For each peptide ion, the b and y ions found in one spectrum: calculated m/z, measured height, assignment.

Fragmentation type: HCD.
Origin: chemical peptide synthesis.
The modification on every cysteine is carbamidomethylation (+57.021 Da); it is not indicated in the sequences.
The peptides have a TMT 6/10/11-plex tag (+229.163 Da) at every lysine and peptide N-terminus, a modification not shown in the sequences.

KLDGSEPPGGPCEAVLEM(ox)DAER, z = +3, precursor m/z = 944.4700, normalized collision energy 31
175.119|7 <y1>,
304.162|1 <y2>,
350.760|2 <b2++>,
375.199|13 <y3>,
408.273|41 <b3++>,
436.784|2 <b4++>,
480.300|8 <b5++>,
490.226|3 <y4>,
544.821|66 <b6++>,
587.428|4 <b1>,
593.348|68 <b7++>,
637.261|6 <y5>,
641.874|4 <b8++>,
670.385|14 <b9++>,
698.895|25 <b10++>,
700.512|2 <b2>,
718.313|8 <y12++>,
746.824|2 <y13++>,
747.422|1 <b11++>,
766.304|10 <y6>,
815.539|12 <b3>,
823.861|9 <y15++>,
827.437|6 <b12++>,
872.387|100 <y16++>,
879.388|17 <y7>,
891.958|16 <b13++>,
927.477|19 <b14++>,
959.593|10 <b5>,
977.011|14 <b15++>,
978.456|10 <y8>,
1033.553|5 <b16++>,
1049.493|10 <y9>,
1088.635|89 <b6>,
1098.075|4 <b17++>,
1178.536|5 <y10>,
1185.688|4 <b7>,
1229.106|2 <b19++>,
1329.146|1 <b21++>,
1339.762|5 <b9>,
1396.784|8 <b10>,
1435.619|7 <y12>,
1492.641|3 <y13>,
1549.662|5 <y14>,
1646.715|9 <y15>,
1743.768|5 <y16>

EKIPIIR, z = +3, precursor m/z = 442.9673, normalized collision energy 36
175.119|86 <y1>,
249.674|1 <y4++>,
288.203|5 <y2>,
358.739|43 <b2++>,
359.213|4 <b1>,
401.287|37 <y3>,
415.281|100 <b3++>,
463.807|22 <b4++>,
484.845|15 <y6++>,
498.340|36 <y4>,
520.349|80 <b5++>,
576.891|25 <b6++>,
611.424|8 <y5>,
716.471|2 <b2>,
829.555|4 <b3>

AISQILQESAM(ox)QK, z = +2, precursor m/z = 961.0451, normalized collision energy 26
301.207|54 <b1>,
376.276|52 <y1>,
414.291|84 <b2>,
501.323|32 <b3>,
504.334|26 <y2>,
629.382|66 <b4>,
651.370|20 <y3>,
722.407|18 <y4>,
742.466|100 <b5>,
809.439|49 <y5>,
855.550|69 <b6>,
938.481|38 <y6>,
983.609|47 <b7>,
1066.540|52 <y7>,
1112.651|48 <b8>,
1179.624|59 <y8>,
1199.683|17 <b9>,
1270.720|14 <b10>,
1417.756|9 <b11>,
1507.799|32 <y11>,
1620.883|8 <y12>

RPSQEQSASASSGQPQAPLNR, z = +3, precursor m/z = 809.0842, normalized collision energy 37
175.119|14 <y1>,
386.271|11 <b1>,
398.227|23 <y7++>,
414.232|14 <b5++>,
478.262|12 <b6++>,
499.299|38 <y4>,
521.778|25 <b7++>,
557.296|28 <b8++>,
570.336|27 <y5>,
600.812|43 <b9++>,
636.331|19 <b10++>,
679.847|19 <b11++>,
698.394|15 <y6>,
723.363|6 <b12++>,
751.873|17 <b13++>,
795.447|100 <y7>,
815.903|31 <b14++>,
827.457|4 <b5>,
923.506|5 <y8>,
955.516|4 <b6>,
980.527|15 <y9>,
1042.548|6 <b7>,
1067.559|11 <y10>,
1113.585|6 <b8>,
1154.591|22 <y11>,
1200.617|6 <b9>,
1225.628|7 <y12>,
1312.660|11 <y13>,
1470.729|4 <y15>,
1502.740|6 <b13>,
1630.798|7 <b14>

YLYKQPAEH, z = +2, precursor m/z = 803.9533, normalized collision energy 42
156.077|89 <y1>,
285.119|11 <y2>,
356.156|13 <y3>,
393.234|100 <b1>,
453.209|31 <y4>,
506.318|57 <b2>,
513.823|42 <b4++>,
577.852|64 <b5++>,
661.897|16 <b7++>,
669.381|36 <b3>,
726.419|19 <b8++>,
1154.697|9 <b5>

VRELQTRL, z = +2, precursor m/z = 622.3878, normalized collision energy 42
132.102|3 <y1>,
288.203|6 <y2>,
329.239|14 <b1>,
364.237|4 <b4++>,
389.251|5 <y3>,
428.266|11 <b5++>,
458.272|4 <y7++>,
478.790|8 <b6++>,
485.340|7 <b2>,
517.309|17 <y4>,
556.841|37 <b7++>,
614.382|100 <b3>,
630.393|17 <y5>,
727.466|6 <b4>,
759.436|9 <y6>,
855.525|7 <b5>,
915.537|8 <y7>

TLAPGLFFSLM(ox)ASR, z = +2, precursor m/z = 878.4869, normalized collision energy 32
175.119|12 <y1>,
262.151|2 <y2>,
331.218|32 <b1>,
333.188|4 <y3>,
444.302|49 <b2>,
515.339|100 <b3>,
612.392|1 <b4>,
621.321|2 <y11++>,
669.413|5 <b5>,
680.340|2 <y6>,
782.497|14 <b6>,
929.566|9 <b7>,
1076.634|4 <b8>,
1144.582|2 <y10>,
1163.666|4 <b9>,
1241.635|30 <y11>,
1276.750|3 <b10>,
1312.672|8 <y12>,
1425.756|6 <y13>,
1581.855|1 <b13>

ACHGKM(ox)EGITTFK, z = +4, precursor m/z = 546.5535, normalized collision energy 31
262.176|9 <y2++>,
299.652|11 <b3++>,
312.700|9 <y3++>,
328.163|4 <b4++>,
338.197|11 <b5+++>,
363.223|7 <y4++>,
376.276|69 <y1>,
387.209|11 <b6+++>,
430.223|29 <b7+++>,
449.230|89 <b8+++>,
461.238|7 <b2>,
486.925|76 <b9+++>,
506.792|9 <b5++>,
520.607|29 <b10+++>,
523.344|100 <y2>,
554.290|9 <b11+++>,
580.309|2 <b6++>,
598.297|9 <b3>,
624.392|84 <y3>,
644.831|4 <b7++>,
673.341|22 <b8++>,
725.440|91 <y4>,
729.884|36 <b9++>,
764.944|2 <y9++>,
780.407|11 <b10++>,
793.455|7 <y10++>,
830.931|4 <b11++>,
838.524|7 <y5>,
895.545|9 <y6>,
1024.588|2 <y7>

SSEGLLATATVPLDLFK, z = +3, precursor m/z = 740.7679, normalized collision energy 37
376.276|32 <y1>,
404.234|1 <b2>,
481.300|12 <y6++>,
523.344|32 <y2>,
533.277|3 <b3>,
590.298|12 <b4>,
636.428|24 <y3>,
702.919|2 <y11++>,
703.382|63 <b5>,
751.455|21 <y4>,
816.466|43 <b6>,
864.539|8 <y5>,
887.504|39 <b7>,
961.592|100 <y6>,
988.551|8 <b8>,
1059.588|3 <b9>,
1160.636|6 <b10>,
1259.704|2 <b11>

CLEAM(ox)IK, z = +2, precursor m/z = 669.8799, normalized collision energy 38
376.276|82 <y1>,
390.201|100 <b1>,
475.283|18 <y6++>,
489.360|34 <y2>,
503.285|35 <b2>,
632.328|66 <b3>,
636.395|3 <y3>,
703.365|41 <b4>,
707.432|6 <y4>,
836.475|3 <y5>,
850.400|6 <b5>,
949.559|3 <y6>,
963.484|3 <b6>

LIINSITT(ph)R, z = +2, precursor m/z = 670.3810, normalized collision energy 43
175.119|38 <y1>,
343.254|100 <b1>,
456.338|78 <b2>,
569.422|42 <b3>,
683.465|45 <b4>,
770.497|43 <b5>,
883.581|6 <b6>

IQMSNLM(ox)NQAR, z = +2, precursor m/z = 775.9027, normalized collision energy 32
175.119|54 <y1>,
246.156|8 <y2>,
343.254|100 <b1>,
374.215|8 <y3>,
471.313|69 <b2>,
488.258|15 <y4>,
602.353|31 <b3>,
689.385|31 <b4>,
803.428|62 <b5>,
916.512|54 <b6>,
949.452|8 <y8>,
1063.548|8 <b7>,
1080.492|15 <y9>,
1208.551|23 <y10>

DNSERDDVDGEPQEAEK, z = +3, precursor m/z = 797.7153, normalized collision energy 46
345.197|100 <b1>,
376.276|80 <y1>,
416.212|11 <b5++>,
459.240|63 <b2>,
473.725|20 <b6++>,
505.318|30 <y2>,
531.238|44 <b7++>,
546.272|57 <b3>,
576.355|37 <y3>,
580.773|2 <b8++>,
638.286|15 <b9++>,
666.797|4 <b10++>,
675.315|57 <b4>,
705.398|14 <y4>,
731.318|4 <b11++>,
779.845|1 <b12++>,
831.416|5 <b5>,
946.443|6 <b6>,
1061.470|9 <b7>,
1160.538|2 <b8>,
1275.565|6 <b9>,
1332.587|1 <b10>